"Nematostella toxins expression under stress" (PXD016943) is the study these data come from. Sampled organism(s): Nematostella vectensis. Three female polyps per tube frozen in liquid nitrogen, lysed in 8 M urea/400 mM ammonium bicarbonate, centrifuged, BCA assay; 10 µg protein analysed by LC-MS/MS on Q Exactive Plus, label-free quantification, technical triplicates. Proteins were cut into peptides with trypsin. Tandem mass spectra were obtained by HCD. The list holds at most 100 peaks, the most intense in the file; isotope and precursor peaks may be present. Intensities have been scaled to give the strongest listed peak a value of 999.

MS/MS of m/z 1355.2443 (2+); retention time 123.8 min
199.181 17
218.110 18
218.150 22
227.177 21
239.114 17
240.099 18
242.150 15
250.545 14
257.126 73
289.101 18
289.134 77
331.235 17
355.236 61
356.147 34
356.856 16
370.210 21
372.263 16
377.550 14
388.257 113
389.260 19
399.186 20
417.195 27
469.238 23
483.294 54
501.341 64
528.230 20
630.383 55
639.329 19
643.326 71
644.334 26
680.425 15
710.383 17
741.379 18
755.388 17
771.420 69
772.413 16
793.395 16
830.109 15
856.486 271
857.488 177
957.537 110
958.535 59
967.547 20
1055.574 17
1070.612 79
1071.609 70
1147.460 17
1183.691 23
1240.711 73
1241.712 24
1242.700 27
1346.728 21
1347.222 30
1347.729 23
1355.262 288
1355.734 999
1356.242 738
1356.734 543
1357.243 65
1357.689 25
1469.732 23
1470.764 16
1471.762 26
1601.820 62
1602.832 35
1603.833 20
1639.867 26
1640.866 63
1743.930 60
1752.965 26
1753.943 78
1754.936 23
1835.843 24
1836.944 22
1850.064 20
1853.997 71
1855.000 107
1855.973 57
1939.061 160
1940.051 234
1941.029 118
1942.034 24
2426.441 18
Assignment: ILQQC[Carbamidomethyl]KPVMEELGILTPEELGLAK - 0.99
Modified residues: carbamidomethylation on C5 | Chemical formula: C120H205N29O37S2 | Monoisotopic mass: 2708.4493 Da | Mass error: +9.1 ppm | Explained intensity: 41% | Backbone bonds with an ion: 16 of 23 | From protein: Cytochrome c oxidase subunit 5A, mitochondrial (NEMVEDRAFT_v1g175253, A7SX99) | Residues: 87-110 | Protein's organism: Nematostella vectensis | Cleavage: one end was not made by the enzyme | Residues the ladder does not order: P7-V8, M9-L12, P17-E18, A23-K24
Interpreted peaks:
218.15 y2+
331.24 y3+
388.26 y4+
501.34 y5+
630.38 y6+
856.49 y8+
957.54 y9+
1070.61 y10+
1183.69 y11+
1240.71 y12+
1939.06 y18+
227.18 b2+
355.24 b3+
483.29 b4+
643.33 b5+
771.42 b6+
967.55 b8+
1469.73 b12+
1639.87 b14+
1752.97 b15+
1854.00 b16+
755.39 b13-NH3++
1836.94 b16-NH3+
199.18 a2+
1346.73 parent-NH3++
242.15 int. LQ
257.13 int. QQ
289.13 int. C[Carbamidomethyl]K
356.15 int. PEE
370.21 int. LQQ
417.20 int. QC[Carbamidomethyl]K
389.26 y4+ isotope
644.33 b5+ isotope
857.49 y8+ isotope
958.54 y9+ isotope
1071.61 y10+ isotope
1241.71 y12+ isotope
1347.22 parent-NH3++ isotope
1347.73 parent-NH3++ 2nd isotope
1855.00 b16+ isotope
1940.05 y18+ isotope